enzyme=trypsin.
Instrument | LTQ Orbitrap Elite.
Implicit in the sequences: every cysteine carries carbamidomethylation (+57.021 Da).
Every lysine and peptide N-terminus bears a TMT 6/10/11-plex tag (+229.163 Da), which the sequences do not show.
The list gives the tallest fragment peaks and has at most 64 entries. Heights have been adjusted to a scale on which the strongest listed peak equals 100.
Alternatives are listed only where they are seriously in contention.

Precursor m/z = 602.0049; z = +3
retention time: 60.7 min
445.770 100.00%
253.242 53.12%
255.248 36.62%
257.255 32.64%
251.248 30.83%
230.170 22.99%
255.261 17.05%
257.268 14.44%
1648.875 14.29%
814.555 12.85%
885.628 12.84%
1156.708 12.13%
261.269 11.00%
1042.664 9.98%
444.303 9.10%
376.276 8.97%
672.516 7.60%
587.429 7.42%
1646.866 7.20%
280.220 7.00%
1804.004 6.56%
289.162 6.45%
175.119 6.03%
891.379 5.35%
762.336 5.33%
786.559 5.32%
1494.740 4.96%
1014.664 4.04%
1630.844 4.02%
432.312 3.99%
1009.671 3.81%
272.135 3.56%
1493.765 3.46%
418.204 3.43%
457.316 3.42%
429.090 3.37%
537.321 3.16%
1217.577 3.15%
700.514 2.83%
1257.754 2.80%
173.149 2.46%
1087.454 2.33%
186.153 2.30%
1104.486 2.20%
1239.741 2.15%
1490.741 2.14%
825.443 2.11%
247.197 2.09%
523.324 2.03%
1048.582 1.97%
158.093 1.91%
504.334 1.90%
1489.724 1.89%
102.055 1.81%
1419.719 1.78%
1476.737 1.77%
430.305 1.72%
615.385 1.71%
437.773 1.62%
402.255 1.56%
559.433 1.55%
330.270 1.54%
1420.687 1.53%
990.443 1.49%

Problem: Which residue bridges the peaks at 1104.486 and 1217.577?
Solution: Gap: 113.091 | Match: leucine or isoleucine (L/I) | Residue mass: 113.084

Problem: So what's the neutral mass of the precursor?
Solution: The value is 1802.993 Da, the product of (m/z − 1.00728) and 3.

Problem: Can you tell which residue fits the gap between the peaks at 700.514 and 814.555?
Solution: With a residue mass of 114.043, asparagine (N) matches the gap of 114.041.

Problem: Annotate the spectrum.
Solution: 102.055: imm. E, 158.093: y1-NH3, 175.119: y1, 230.170: tag ion, 272.135: y2-NH3, 289.162: y2, 418.204: y3, 457.316: b4^2, 559.433: a1, 587.429: b1, 672.516: a2, 700.514: b2, 762.336: y6, 786.559: a3, 814.555: b3, 891.379: y7, 990.443: y8, 1014.664: a5, 1042.664: b5, 1087.454: y9-NH3, 1104.486: y9, 1156.708: b6, 1217.577: y10, 1239.741: b7-H2O, 1257.754: b7, 1804.004: precursor

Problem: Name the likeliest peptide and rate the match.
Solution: KINVENTEENR (prob. 0.99)

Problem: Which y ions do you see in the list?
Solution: y1, y2, y3, y6, y7, y8, y9 and y10.

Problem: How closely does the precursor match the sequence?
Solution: Using the theoretical m/z of 602.0037, one obtains an error of +2.0 ppm.

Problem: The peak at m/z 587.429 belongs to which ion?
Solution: m/z 587.429: b1, the first residue (K), charge 1+.